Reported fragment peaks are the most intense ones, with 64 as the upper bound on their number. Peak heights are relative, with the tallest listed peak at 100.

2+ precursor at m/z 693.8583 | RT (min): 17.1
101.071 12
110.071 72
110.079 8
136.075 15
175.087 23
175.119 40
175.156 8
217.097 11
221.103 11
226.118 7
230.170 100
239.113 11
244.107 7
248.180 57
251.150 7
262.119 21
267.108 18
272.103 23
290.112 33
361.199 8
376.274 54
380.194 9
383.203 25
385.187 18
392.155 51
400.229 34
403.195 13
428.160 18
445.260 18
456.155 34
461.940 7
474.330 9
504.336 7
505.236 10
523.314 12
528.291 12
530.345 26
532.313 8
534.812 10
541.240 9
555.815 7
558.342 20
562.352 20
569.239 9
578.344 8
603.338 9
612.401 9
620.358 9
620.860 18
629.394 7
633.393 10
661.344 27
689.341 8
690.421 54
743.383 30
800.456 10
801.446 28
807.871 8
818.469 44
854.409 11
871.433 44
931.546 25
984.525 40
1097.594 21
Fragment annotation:
mz,ion
376.274,y1
562.352,y2
633.393,y3
690.421,y4
818.469,y5
931.546,y6
534.812,y7^2
456.155,b3
569.239,b4
801.446,y5-NH3
392.155,b3-CH4SO
428.160,a3
541.240,a4
380.194,int EHI
101.071,Q immonium
110.071,H immonium
230.170,intact tag
Sequence: [+42.0106]-M[+15.9949]EHIQGAWK[+229.1629], 99%
PTMs: acetylation on the N-terminus, oxidation on M1 and a TMT 6/10/11-plex tag on K9
Chemical formula: C59[13C]4H96N15[15N]O17S
Precursor error: +4.0 ppm
Explained intensity: 41%
Bond coverage: 7 of 8
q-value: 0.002
Organism: Gallus gallus
Measured neutral mass: 1385.702 Da

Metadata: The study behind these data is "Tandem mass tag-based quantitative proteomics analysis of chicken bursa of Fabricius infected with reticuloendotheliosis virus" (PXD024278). The biological material was derived from Gallus gallus. The sample: strain: specific-pathogen-free chicken; material: bursa of Fabricius; fraction: 8. The proteins were cleaved with trypsin. The fragmentation method was HCD, and the measurements were made on Q Exactive Plus.